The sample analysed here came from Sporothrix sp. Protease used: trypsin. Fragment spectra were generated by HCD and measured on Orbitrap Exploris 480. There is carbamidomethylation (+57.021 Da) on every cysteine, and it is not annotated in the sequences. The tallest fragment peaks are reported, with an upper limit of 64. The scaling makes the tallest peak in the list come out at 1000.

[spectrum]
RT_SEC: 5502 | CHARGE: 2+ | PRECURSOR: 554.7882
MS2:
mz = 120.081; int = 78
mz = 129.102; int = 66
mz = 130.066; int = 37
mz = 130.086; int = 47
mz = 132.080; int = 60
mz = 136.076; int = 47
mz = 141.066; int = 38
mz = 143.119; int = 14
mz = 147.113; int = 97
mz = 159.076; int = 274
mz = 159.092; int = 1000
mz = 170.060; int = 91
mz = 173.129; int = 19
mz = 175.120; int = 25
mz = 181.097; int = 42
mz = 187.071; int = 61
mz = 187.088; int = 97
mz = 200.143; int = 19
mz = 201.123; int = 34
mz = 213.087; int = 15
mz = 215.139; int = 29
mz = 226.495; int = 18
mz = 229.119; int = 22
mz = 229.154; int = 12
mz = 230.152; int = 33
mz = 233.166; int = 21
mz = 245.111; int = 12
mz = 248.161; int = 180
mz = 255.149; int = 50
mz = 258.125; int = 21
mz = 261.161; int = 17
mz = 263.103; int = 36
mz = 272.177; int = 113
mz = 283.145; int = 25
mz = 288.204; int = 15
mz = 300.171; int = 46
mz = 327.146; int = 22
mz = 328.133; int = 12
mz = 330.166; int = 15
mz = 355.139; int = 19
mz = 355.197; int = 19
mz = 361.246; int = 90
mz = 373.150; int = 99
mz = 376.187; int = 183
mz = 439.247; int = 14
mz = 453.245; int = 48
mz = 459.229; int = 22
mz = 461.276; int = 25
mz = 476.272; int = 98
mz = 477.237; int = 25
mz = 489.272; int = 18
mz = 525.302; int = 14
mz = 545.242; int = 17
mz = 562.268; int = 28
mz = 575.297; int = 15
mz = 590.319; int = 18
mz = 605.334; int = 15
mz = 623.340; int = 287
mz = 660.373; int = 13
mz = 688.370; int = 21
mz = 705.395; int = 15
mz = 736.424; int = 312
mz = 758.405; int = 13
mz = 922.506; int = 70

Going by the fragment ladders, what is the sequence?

The precursor, m/z 554.7882 with charge state 2+, has neutral mass 1107.562 Da.

y series | from C-terminus | start H2O + H+ (19.018):
y1 147.113: +128.095 = K
y2 248.161: +101.048 = T
y3 361.246: +113.085 = L/I
y4 476.272: +115.026 = D
y5 623.340: +147.068 = F
y6 736.424: +113.084 = L/I
y7 922.506: +186.082 = W
The last y ion falls 186.06 short of MH+, which corresponds to a gap (could be W, or A + D, or E + G, in either order)

b fragments, read from the N-terminus, starting with one proton (1.007):
b ion 187.071: +186.064 = a gap (could be W, or A + D, or E + G, in either order)
b ion 373.150: +186.079 = W

That gives {186.064}WLFDLTK; these steps do not settle the rest. Mass does not tell L from I, so L stands for either.

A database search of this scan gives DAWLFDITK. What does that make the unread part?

- DA: calculated 186.064, observed 186.064
Total: 1107.560 Da calculated, 1107.562 Da from the precursor.

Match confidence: near certain
Identified fragments: [(147.113, "y1"), (248.161, "y2"), (361.246, "y3"), (476.272, "y4"), (623.340, "y5"), (736.424, "y6"), (922.506, "y7"), (187.071, "b2"), (373.150, "b3"), (129.102, "y1-H2O"), (130.086, "y1-NH3"), (230.152, "y2-H2O"), (605.334, "y5-H2O"), (453.245, "y7-NH3++"), (355.139, "b3-H2O"), (159.076, "a2"), (201.123, "int DI-CO"), (215.139, "int IT"), (229.119, "int DI"), (233.166, "int LF-CO"), (258.125, "int AW"), (261.161, "int LF"), (263.103, "int FD"), (272.177, "int WL-CO"), (300.171, "int WL"), (330.166, "int DIT"), (376.187, "int LFD"), (477.237, "int FDIT"), (489.272, "int LFDI"), (562.268, "int WLFD"), (120.081, "immonium F"), (159.092, "immonium W")]